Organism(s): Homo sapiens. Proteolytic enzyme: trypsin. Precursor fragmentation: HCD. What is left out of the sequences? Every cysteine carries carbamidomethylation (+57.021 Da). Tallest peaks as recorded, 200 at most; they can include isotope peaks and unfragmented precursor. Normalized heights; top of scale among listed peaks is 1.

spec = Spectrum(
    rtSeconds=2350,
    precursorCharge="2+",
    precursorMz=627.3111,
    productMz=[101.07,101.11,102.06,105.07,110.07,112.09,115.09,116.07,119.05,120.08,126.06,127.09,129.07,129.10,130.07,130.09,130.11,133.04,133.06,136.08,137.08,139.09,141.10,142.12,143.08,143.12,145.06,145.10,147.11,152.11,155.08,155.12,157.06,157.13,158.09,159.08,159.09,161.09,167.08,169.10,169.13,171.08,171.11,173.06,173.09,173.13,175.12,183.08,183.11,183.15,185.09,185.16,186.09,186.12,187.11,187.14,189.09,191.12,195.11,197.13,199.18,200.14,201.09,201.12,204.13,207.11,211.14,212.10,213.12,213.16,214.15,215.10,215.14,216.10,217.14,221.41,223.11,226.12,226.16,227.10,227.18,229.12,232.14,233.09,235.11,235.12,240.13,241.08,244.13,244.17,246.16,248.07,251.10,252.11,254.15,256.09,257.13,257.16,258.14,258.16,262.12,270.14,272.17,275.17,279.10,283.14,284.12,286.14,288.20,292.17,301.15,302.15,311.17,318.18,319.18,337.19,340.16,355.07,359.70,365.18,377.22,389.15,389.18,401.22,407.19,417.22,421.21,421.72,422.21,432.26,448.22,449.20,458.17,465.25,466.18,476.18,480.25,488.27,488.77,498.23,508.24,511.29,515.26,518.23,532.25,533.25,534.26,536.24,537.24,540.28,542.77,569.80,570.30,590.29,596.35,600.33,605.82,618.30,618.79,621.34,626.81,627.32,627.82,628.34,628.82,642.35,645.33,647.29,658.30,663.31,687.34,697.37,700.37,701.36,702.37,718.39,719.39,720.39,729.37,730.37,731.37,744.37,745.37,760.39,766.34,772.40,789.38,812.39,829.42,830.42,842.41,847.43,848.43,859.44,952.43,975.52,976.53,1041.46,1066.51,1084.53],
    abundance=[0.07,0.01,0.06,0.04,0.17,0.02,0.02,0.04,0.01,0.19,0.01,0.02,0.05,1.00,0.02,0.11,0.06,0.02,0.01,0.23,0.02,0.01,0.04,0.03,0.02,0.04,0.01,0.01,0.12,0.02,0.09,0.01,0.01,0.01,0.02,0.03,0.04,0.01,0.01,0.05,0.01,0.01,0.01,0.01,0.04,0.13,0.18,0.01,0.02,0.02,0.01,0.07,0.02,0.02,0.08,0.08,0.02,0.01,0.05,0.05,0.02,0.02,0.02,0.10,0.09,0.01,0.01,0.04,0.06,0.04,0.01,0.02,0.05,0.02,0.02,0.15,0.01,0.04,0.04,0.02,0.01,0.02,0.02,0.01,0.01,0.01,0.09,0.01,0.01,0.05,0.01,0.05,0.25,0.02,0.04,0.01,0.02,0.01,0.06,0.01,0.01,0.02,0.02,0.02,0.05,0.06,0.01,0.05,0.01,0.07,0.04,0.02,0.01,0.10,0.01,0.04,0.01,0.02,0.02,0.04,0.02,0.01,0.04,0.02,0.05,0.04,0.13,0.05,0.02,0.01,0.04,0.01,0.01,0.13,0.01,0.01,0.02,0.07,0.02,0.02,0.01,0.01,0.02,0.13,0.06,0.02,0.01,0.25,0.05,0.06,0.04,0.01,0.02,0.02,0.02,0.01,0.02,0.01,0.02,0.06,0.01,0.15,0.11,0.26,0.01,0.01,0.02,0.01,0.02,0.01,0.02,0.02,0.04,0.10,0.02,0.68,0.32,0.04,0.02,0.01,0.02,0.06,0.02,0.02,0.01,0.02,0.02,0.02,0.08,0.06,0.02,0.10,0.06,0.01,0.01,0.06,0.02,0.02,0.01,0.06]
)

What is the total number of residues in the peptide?
11 residues.

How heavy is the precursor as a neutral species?
By the relation M = (m/z − 1.00728) × 2, M is 1252.608 Da.

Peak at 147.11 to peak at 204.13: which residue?
With a residue mass of 57.02, glycine (G) matches the gap of 57.02.

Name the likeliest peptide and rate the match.
DYKEPGVFNGK (0.99)

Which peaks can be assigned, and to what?
Imm-K 101.11
Imm-E 102.06
Imm-F 120.08
internal-PG-CO 127.09
y1-H2O 129.10
y1-NH3 130.09
y1-H2O iso1 130.11
Imm-Y 136.08
Imm-Y iso1 137.08
y1 147.11
internal-PG 155.08
y2-H2O 186.12
y2-NH3 187.11
y2 204.13
internal-EP 227.10
internal-KE-H2O 240.13
a2 251.10
a2 iso1 252.11
internal-PGV 254.15
internal-KE 258.14
internal-FN 262.12
b2 279.10
internal-EPG 284.12
internal-YK 292.17
y3-NH3 301.15
y6²⁺ 311.17
y3 318.18
y3 iso1 319.18
y7²⁺ 359.70
b3-H2O 389.18
internal-PGVF 401.22
b3 407.19
y4-NH3 448.22
y4 465.25
y9²⁺ 488.27
y9²⁺ iso1 488.77
a4 508.24
internal-PGVFN 515.26
b4-H2O 518.23
b4 536.24
b4 iso1 537.24
y10²⁺ 569.80
y10²⁺ iso1 570.30
y6 621.34
y7-NH3 701.36
y7-NH3 iso1 702.37
y7 718.39
y7 iso1 719.39
y7 iso2 720.39
b7 789.38
y8-H2O 829.42
y8-H2O iso1 830.42
y8 847.43
y8 iso1 848.43
y9 975.52
y9 iso1 976.53

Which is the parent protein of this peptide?
Flavin-containing monooxygenase 3 (FMO3, P31513), residues 175 to 185.

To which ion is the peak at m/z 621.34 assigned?
The peak at m/z 621.34 belongs to y6, i.e. the last 6 residues (GVFNGK), charge 1+.

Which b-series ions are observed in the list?
b2, b3, b4 and b7.

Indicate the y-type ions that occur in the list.
y1, y2, y3, y4, y6, y7, y8, y9 and y10.